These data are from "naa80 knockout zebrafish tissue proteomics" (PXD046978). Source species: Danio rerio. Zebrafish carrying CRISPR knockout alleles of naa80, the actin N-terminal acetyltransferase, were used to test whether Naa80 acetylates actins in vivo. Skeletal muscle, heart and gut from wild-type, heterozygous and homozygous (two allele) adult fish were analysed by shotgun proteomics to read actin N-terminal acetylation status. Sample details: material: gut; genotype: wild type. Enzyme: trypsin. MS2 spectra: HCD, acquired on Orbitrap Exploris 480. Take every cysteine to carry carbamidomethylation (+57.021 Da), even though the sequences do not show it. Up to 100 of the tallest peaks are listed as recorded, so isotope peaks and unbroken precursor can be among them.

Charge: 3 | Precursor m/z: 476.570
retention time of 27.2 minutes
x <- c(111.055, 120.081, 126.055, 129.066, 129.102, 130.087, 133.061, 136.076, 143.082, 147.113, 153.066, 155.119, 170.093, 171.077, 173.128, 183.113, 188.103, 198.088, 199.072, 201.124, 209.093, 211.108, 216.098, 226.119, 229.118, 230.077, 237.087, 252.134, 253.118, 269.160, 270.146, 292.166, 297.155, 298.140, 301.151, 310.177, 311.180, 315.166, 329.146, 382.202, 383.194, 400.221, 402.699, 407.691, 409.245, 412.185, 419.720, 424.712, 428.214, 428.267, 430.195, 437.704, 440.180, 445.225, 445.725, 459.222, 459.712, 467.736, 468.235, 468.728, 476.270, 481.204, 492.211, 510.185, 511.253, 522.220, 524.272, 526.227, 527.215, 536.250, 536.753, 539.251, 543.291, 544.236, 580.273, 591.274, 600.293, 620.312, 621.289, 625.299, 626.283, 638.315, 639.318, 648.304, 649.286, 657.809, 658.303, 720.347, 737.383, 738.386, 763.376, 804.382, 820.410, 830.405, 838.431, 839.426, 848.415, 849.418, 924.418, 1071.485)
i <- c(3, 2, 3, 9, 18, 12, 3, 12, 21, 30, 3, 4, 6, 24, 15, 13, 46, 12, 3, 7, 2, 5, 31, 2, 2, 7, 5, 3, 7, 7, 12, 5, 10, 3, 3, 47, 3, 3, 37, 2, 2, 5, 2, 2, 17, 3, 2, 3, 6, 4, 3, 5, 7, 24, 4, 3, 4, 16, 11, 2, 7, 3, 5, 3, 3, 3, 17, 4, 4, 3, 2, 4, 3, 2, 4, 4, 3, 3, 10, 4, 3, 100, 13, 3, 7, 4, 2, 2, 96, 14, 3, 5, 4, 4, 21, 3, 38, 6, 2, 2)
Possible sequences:
1. IDKFDEHDGPVR	0.65
Precursor neutral mass: 1426.688 Da
Peak identities:
  428.267 y(4)
  543.291 y(5)
  924.418 y(8)
  1071.485 y(9)
  536.250 y(9)++
  600.293 y(10)++
  657.809 y(11)++
  229.118 b(2)
  649.286 y(11)-NH3++
  211.108 b(2)-H2O
  301.151 b(5)-H2O++
  492.211 b(8)-NH3++
  201.124 a(2)
  120.081 imm. F
  536.753 y(9)++ 13C